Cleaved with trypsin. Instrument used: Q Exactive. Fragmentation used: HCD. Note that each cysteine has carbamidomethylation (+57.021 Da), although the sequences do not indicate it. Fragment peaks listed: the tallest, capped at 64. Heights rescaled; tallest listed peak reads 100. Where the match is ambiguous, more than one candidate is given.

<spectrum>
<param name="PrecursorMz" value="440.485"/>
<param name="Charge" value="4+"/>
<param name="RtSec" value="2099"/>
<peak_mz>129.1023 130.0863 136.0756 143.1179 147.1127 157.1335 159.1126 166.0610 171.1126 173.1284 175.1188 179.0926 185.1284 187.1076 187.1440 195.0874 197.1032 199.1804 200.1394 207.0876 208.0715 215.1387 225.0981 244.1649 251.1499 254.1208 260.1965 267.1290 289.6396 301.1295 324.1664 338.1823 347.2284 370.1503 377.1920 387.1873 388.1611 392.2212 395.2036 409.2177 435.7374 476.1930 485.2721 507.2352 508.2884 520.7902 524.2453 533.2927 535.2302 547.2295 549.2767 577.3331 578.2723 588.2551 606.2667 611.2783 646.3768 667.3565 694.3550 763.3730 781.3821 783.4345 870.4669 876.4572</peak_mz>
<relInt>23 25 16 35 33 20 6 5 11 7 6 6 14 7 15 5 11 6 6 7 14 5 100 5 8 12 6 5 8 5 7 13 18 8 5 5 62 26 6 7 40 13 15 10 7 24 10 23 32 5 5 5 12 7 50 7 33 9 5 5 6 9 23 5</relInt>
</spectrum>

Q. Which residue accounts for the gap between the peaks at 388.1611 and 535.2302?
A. Between the peaks lies a gap of 147.0691, matching phenylalanine (F), for which the residue mass is 147.0684.

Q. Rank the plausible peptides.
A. SHYFALAVSHLADSIK
Chance of being right: 99%

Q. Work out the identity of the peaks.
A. 225.10 = b(2) | 388.16 = b(3) | 606.27 = b(5) | 435.74 = y(8)++ | 143.12 = internal-AV-CO | 147.11 = y(1) | 646.38 = y(6) | 535.23 = b(4) | 392.22 = y(7)++ | 130.09 = y(1)-NH3 | 520.79 = y(10)++ | 129.10 = y(1)-H2O | 533.29 = y(5) | 870.47 = y(8) | 157.13 = internal-AL-CO | 347.23 = y(3) | 136.08 = immonium Y | 485.27 = y(9)++ | 185.13 = internal-AL | 338.18 = internal-SHL | 578.27 = a(5) | 171.11 = internal-AV | 197.10 = a(2) | 507.24 = a(4) | 783.43 = y(7) | 370.15 = b(3)-H2O | 251.15 = internal-HL | 324.17 = internal-VSH | 207.09 = b(2)-H2O | 409.22 = internal-SHLA | 187.11 = internal-VS | 588.26 = b(5)-H2O | 159.11 = internal-VS-CO | 260.20 = y(2) | 395.20 = internal-AVSH | 387.19 = internal-LADS | 301.13 = internal-HY | 577.33 = y(11)++

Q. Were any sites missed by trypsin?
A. It has none.

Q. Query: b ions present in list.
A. b2, b3, b4 and b5.

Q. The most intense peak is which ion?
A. That's b(2) at m/z 225.0981, in other words the first 2 residues (SH), charge 1+.